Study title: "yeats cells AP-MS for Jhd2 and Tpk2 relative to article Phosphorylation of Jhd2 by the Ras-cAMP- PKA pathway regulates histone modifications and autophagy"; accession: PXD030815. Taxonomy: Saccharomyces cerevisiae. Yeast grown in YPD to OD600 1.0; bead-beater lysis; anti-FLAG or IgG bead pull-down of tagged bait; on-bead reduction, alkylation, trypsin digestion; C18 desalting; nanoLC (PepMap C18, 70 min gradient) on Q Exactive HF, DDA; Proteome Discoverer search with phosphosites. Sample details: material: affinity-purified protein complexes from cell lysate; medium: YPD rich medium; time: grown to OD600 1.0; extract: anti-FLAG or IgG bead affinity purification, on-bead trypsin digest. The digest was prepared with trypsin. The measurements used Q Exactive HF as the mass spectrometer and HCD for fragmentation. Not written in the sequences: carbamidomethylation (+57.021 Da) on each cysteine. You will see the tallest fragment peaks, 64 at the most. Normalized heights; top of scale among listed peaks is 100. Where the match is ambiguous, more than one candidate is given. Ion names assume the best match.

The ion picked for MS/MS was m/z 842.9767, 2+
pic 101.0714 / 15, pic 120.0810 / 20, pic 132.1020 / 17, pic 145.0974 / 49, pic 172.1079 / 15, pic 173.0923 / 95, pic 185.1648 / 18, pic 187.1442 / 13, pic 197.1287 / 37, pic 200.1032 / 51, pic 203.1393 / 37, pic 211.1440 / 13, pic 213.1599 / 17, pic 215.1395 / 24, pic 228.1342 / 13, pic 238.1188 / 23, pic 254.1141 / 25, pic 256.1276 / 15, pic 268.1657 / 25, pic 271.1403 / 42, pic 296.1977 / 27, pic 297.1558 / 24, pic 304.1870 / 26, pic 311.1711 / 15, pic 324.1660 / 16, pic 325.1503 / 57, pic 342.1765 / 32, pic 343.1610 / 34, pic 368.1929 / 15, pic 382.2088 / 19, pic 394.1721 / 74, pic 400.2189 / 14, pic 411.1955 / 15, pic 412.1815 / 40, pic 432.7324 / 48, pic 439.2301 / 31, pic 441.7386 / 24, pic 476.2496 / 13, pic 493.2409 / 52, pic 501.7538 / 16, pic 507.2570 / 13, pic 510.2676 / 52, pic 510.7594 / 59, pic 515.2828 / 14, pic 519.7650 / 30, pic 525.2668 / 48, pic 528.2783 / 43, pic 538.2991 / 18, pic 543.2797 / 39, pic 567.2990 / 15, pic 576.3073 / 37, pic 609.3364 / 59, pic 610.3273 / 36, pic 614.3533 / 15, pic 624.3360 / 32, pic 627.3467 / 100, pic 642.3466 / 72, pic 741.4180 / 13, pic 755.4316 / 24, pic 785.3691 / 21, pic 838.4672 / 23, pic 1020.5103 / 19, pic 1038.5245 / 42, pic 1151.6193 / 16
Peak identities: 101.0714 a1, 132.1020 y1, 172.1079 a2, 200.1032 b2, 203.1393 y2, 238.1188 internal PSA-H2O, 254.1141 b3-NH3, 256.1276 internal PSA, 271.1403 b3, 296.1977 internal VVP, 304.1870 y3, 324.1660 b4-H2O, 325.1503 b4-NH3, 342.1765 b4, 343.1610 internal PSAS, 411.1955 b5-H2O, 412.1815 b5-NH3, 510.2676 b6-H2O, 528.2783 b6, 543.2797 internal PSASSL, 609.3364 b7-H2O, 627.3467 b7, 1038.5245 b12-H2O
Candidate peptides:
1. QAAASVVPSASSLVITAL, probability 90%
Cleavages seen: 8 of 17; From protein: Large ribosomal subunit protein uL11A (RPL12A, P0CX53); Measured neutral mass: 1683.939 Da; Termini: one end was not made by the enzyme; Stretches of unproven order: Q1-A2, S5-V6, P8-I15